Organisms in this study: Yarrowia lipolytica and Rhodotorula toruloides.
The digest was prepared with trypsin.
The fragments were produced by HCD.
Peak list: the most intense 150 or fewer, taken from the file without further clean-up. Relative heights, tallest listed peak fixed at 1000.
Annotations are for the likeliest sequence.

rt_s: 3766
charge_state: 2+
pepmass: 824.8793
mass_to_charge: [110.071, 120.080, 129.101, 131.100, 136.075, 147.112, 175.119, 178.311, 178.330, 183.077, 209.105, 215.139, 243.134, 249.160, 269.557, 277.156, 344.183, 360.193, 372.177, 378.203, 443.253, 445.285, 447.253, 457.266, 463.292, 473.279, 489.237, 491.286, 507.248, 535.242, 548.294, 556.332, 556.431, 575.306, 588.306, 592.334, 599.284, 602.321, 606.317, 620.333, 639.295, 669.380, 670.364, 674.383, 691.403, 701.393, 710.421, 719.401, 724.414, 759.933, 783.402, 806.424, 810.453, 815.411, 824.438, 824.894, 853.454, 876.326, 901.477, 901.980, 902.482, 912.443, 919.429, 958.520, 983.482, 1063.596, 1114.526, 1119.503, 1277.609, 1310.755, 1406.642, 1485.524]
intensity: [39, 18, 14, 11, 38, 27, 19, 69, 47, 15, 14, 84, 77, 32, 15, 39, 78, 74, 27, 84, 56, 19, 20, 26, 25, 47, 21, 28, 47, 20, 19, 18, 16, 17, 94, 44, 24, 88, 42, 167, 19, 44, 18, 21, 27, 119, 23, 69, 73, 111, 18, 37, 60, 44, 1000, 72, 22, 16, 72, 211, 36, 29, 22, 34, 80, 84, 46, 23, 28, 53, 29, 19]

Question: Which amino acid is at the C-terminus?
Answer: K (lysine).

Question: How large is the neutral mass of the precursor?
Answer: 1647.744 Da; that is (m/z − 1.00728) times 2.

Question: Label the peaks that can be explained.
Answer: 147.112 = y(1) +K; 599.284 = y(5); 783.402 = y(7) +LA; 912.443 = y(8) +E; 983.482 = y(9) +A; 1114.526 = y(10) +M; 639.295 = y(11) 2+ +Y; 1406.642 = y(12) +E; 243.134 = b(2) +LE; 372.177 = b(3) +E; 535.242 = b(4) +Y; 129.101 = y(1)-H2O; 215.139 = a(2); 344.183 = a(3); 507.248 = a(4); 110.071 = imm(H); 136.075 = imm(Y)

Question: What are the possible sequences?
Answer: LEEYMAELAAHDEK (near certain, 99%)

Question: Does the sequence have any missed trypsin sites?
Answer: No, none.

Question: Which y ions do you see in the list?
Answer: y1, y5, y7, y8, y9, y10, y11 and y12.

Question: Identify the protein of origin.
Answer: Non-structural maintenance of chromosomes element 1 homolog (FGENESH: predicted gene_1.438, A0A0K3C7C2, Rhodotorula toruloides), residues 320 to 333; the same sequence is also encoded elsewhere (other genes: 2).